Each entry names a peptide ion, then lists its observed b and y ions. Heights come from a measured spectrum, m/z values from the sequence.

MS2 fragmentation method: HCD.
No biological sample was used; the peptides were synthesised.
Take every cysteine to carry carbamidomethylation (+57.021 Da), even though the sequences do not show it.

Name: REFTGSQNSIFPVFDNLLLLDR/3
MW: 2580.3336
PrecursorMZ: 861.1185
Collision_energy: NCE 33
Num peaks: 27
175.119 20 y1
290.146 4 y2
403.230 7 y3
504.231 17 b9^2+
516.314 10 y4
534.267 4 b4
591.289 4 b5
629.398 9 y5
657.874 7 y11^2+
678.321 8 b6
731.409 5 y12^2+
806.379 13 b7
856.525 12 y7
920.422 7 b8
920.437 7 b16^2+
971.552 9 y8
1007.454 23 b9
1033.521 100 b18^2+
1075.068 6 y19^2+
1090.063 34 b19^2+
1118.620 29 y9
1120.538 24 b10
1148.602 31 y20^2+
1217.689 7 y10
1267.607 20 b11
1314.742 68 y11
1461.810 19 y12

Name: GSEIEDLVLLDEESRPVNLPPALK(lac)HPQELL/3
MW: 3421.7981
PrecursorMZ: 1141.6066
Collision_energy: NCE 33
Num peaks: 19
145.061 10 b2
274.103 46 b3
387.187 15 b4
599.340 81 y5
631.257 20 b6
736.399 28 y6
744.341 36 b7
843.409 48 b8
843.415 48 b15^2+
998.497 18 b18^2+
1120.108 19 y19^2+
1120.636 16 y9
1177.621 30 y20^2+
1234.163 46 y21^2+
1290.705 50 y22^2+
1314.742 100 y11
1340.239 36 y23^2+
1396.781 15 y24^2+
1454.295 22 y25^2+

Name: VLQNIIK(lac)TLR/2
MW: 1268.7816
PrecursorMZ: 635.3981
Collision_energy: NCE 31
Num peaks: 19
175.119 48 y1
213.160 36 b2
288.203 13 y2
341.218 34 b3
351.729 6 y5^2+
389.251 35 y3
408.271 3 y6^2+
455.261 20 b4
529.322 6 y8^2+
568.345 8 b5
585.864 1 y9^2+
589.367 49 y4
681.429 1 b6
702.451 100 y5
815.535 37 y6
881.545 5 b7
929.578 82 y7
1057.636 69 y8
1170.720 6 y9

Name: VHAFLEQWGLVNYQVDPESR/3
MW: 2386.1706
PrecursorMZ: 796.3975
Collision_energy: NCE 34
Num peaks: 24
175.119 24 y1
237.135 14 b2
262.151 18 y2
308.172 12 b3
391.194 4 y3
455.240 4 b4
488.246 100 y4
506.256 3 b8^2+
534.767 8 b9^2+
568.324 7 b5
603.273 19 y5
697.367 16 b6
702.342 23 y6
779.396 6 b13^2+
825.425 16 b7
830.400 27 y7
993.464 20 y8
1011.505 19 b8
1068.526 38 b9
1107.506 37 y9
1181.610 17 b10
1206.575 9 y10
1280.679 8 b11
1376.680 4 y12

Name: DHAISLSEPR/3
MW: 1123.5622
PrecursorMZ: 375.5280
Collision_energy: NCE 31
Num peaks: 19
127.050 7 b2^2+
136.589 2 y2^2+
175.119 74 y1
219.111 4 b4^2+
244.627 2 y4^2+
253.093 30 b2
262.627 7 b5^2+
272.172 100 y2
319.169 5 b6^2+
324.130 28 b3
401.214 22 y3
427.206 1 b8^2+
437.214 51 b4
488.246 88 y4
524.246 44 b5
601.330 5 y5
637.330 93 b6
688.362 2 y6
724.362 1 b7

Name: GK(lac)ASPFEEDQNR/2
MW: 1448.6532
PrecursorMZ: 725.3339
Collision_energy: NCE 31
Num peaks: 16
175.119 39 y1
258.145 100 b2
329.182 42 b3
416.214 15 b4
417.220 15 y3
517.731 12 y8^2+
532.247 17 y4
561.247 11 y9^2+
581.257 11 b10^2+
596.765 3 y10^2+
661.290 20 y5
790.333 8 y6
937.401 6 y7
1034.454 71 y8
1121.486 23 y9
1192.523 26 y10

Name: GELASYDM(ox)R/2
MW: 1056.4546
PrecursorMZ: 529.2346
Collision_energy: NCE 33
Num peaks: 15
175.119 18 y1
187.071 80 b2
300.155 47 b3
300.626 1 y4^2+
322.154 41 y2
344.142 3 y5^2+
371.193 4 b4
379.661 1 y6^2+
436.203 1 y7^2+
437.181 14 y3
458.225 2 b5
600.245 23 y4
687.277 100 y5
758.314 84 y6
871.398 21 y7

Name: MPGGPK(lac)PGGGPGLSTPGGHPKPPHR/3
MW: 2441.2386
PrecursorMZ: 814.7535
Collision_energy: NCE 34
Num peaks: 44
175.119 27 y1
229.101 5 b2
286.122 4 b3
343.143 7 b4
366.219 3 y6^2+
409.231 5 y3
434.749 4 y7^2+
454.718 2 b10^2+
503.245 5 b11^2+
506.283 62 y4
540.297 27 y10^2+
588.297 2 b13^2+
590.820 5 y11^2+
634.336 5 y12^2+
634.378 3 y5
640.312 32 b6
731.431 79 y6
759.375 3 b17^2+
767.916 10 y15^2+
794.387 4 b8
796.426 6 y16^2+
824.937 4 y17^2+
851.408 4 b9
853.448 9 y18^2+
868.490 9 y7
901.974 100 y19^2+
908.429 10 b10
925.511 2 y8
982.533 8 y9
1002.032 4 y20^2+
1050.558 6 y21^2+
1062.504 12 b12
1079.069 3 y22^2+
1079.586 67 y10
1107.580 12 y23^2+
1134.571 3 b24^2+
1156.106 3 y24^2+
1175.588 5 b13
1180.633 7 y11
1262.620 4 b14
1267.665 15 y12
1363.667 5 b15
1380.750 3 y13
1802.941 4 y19